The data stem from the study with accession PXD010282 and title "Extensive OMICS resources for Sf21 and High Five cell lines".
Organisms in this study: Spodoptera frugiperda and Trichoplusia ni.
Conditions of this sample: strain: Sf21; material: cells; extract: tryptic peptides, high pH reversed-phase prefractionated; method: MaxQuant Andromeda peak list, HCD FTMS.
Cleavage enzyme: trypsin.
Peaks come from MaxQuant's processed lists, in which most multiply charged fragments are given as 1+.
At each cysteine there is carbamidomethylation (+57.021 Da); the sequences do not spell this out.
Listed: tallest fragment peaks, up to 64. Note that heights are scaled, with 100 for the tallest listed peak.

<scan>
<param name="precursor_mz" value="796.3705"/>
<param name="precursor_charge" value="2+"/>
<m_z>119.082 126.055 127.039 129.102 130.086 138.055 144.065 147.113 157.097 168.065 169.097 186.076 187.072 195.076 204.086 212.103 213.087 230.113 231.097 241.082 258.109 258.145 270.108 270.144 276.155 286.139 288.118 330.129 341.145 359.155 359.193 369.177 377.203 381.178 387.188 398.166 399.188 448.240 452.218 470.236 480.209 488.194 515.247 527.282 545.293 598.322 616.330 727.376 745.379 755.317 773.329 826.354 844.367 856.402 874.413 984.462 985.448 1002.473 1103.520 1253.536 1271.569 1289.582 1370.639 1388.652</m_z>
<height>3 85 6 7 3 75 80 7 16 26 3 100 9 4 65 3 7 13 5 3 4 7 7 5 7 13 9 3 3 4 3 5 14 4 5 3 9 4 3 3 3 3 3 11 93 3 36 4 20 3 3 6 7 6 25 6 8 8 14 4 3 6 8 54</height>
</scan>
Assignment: VGETQEEAPATEK with O-linked sugar of composition HexNAc1 (+203.079 Da) (unlocalised)
Estimated confidence: 90%
Peak labels: {"186.08": "HexNAc-H2O oxonium", "545.29": "y5", "144.07": "HexNAc fragment oxonium", "138.06": "HexNAc fragment oxonium", "204.09": "HexNAc oxonium", "1388.65": "Y0", "616.33": "y6", "168.07": "HexNAc-2H2O oxonium", "874.41": "y8", "745.38": "y7", "157.10": "b2", "377.20": "y3", "1103.52": "y10", "230.11": "internal TQ", "286.14": "b3", "527.28": "y5-H2O", "288.12": "internal GET", "399.19": "internal PATE", "187.07": "internal GE", "985.45": "y9-NH3", "1002.47": "y9", "258.15": "a3", "129.10": "a2", "213.09": "internal ET-H2O", "276.16": "y2", "270.11": "internal GET-H2O", "147.11": "y1", "844.37": "b8", "984.46": "y9-H2O", "856.40": "y8-H2O", "826.35": "b8-H2O", "1289.58": "y12", "369.18": "b4-H2O", "231.10": "internal ET", "387.19": "b4", "270.14": "internal PAT", "359.16": "internal ETQ", "258.11": "internal QE", "448.24": "y4", "169.10": "internal AP", "212.10": "internal TQ-H2O", "515.25": "b5", "341.15": "internal ETQ-H2O", "598.32": "y6-H2O", "359.19": "y3-H2O", "773.33": "b7", "755.32": "b7-H2O", "130.09": "y1-NH3", "1271.57": "y12-H2O", "330.13": "internal EEA"}